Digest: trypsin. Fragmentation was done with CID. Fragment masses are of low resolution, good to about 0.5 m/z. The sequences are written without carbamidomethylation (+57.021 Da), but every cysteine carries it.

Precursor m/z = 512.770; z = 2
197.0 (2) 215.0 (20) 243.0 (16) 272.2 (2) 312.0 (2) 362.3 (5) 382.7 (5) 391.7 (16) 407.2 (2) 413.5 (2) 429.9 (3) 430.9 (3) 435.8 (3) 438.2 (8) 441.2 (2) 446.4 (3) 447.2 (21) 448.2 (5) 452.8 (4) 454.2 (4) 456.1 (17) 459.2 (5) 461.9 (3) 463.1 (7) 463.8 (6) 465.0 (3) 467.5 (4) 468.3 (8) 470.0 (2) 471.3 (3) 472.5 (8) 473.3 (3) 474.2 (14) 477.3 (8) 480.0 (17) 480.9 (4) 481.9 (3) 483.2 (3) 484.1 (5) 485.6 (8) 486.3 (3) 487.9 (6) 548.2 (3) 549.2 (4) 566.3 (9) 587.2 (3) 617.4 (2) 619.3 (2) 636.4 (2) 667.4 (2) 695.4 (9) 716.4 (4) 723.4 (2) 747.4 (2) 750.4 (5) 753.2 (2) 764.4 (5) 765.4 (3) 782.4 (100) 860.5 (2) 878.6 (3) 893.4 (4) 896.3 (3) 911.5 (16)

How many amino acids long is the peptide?
Length: 8 residues.

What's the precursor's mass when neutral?
1023.525 Da = 2 × (m/z − 1.00728).

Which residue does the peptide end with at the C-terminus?
Lysine, i.e. K.

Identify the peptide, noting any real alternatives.
1) IESEQYKK, confident

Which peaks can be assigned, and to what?
y6 782.4; y7-H2O 2+ 447.2; a2 215.0; y7 2+ 456.1; y7 911.5; y6 2+ 391.7; b2 243.0; y5 695.4; y4 566.3; y3 438.2; b4 459.2; y6-H2O 764.4; b6 750.4; y7-H2O 893.4; y4-NH3 549.2; b5 587.2; b4-H2O 441.2; b3-H2O 312.0

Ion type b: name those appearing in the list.
b2, b4, b5 and b6.

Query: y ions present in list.
y3, y4, y5, y6 and y7.

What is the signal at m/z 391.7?
The peak at m/z 391.7 belongs to y6 2+, i.e. the last 6 residues (SEQYKK), charge 2+.